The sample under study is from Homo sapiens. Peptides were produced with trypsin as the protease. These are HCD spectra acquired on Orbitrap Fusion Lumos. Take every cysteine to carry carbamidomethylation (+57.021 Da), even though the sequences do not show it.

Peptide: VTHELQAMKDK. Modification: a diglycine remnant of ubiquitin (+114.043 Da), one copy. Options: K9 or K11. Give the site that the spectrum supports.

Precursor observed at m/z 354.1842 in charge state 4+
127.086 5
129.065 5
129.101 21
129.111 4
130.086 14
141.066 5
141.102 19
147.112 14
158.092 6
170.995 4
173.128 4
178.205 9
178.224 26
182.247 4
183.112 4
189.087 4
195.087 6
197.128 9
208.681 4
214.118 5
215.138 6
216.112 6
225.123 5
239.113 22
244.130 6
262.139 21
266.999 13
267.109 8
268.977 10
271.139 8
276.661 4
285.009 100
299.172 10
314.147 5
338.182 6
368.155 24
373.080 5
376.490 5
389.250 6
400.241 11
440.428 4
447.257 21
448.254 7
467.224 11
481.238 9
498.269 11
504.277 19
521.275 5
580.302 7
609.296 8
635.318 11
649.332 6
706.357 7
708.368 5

The modification lies on K9, hence VTHELQAMK(+114.04)DK. ion(s): y1 at 147.112 and y2 at 262.139 | fits: K9 | does not fit: K11.

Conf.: 0.99
Explained peaks:
| m/z | ion |
|---|---|
| 368.155 | int(THE) |
| 129.101 | y1-H2O |
| 262.139 | y2 |
| 504.277 | y3 |
| 147.112 | y1 |
| 130.086 | y1-NH3 |
| 467.224 | b4 |
| 635.318 | y4 |
| 481.238 | int(THEL) |
| 580.302 | b5 |
| 706.357 | y5 |
| 244.130 | y2-H2O |
| 338.182 | b3 |
| 708.368 | b6 |
| 183.112 | b2-H2O |
| 173.128 | a2 |